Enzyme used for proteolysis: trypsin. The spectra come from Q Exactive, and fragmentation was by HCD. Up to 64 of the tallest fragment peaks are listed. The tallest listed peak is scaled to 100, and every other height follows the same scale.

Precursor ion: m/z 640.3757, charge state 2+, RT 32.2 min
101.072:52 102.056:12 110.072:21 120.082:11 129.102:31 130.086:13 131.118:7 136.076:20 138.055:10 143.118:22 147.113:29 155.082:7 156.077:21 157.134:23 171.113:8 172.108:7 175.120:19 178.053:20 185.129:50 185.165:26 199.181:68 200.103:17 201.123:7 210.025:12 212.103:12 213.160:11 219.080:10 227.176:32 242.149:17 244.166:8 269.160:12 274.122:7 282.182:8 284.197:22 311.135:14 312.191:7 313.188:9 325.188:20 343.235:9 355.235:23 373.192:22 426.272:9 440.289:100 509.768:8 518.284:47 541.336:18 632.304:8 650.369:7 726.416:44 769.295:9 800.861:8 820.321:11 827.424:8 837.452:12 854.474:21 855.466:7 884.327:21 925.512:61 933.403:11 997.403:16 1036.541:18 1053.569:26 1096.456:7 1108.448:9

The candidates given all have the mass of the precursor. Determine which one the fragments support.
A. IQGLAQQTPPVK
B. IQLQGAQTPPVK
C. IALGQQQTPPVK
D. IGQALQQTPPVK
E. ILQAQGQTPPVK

Best fit: E
Matches (b and y ions) = 5 for A, 7 for B, 7 for C, 5 for D and 11 for E.

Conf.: almost certain
What each peak is: 101.072 -> imm. Q | 129.102 -> y1-H2O | 130.086 -> y1-NH3 | 147.113 -> y1 | 172.108 -> int. QA-CO | 199.181 -> a2 | 200.103 -> int. QA | 227.176 -> b2 | 242.149 -> int. LQ | 313.188 -> int. LQA | 343.235 -> y3 | 355.235 -> b3 | 426.272 -> b4 | 440.289 -> y4 | 518.284 -> y10-H2O²⁺ | 541.336 -> y5 | 726.416 -> y7 | 837.452 -> y8-NH3 | 854.474 -> y8 | 925.512 -> y9 | 1036.541 -> y10-NH3 | 1053.569 -> y10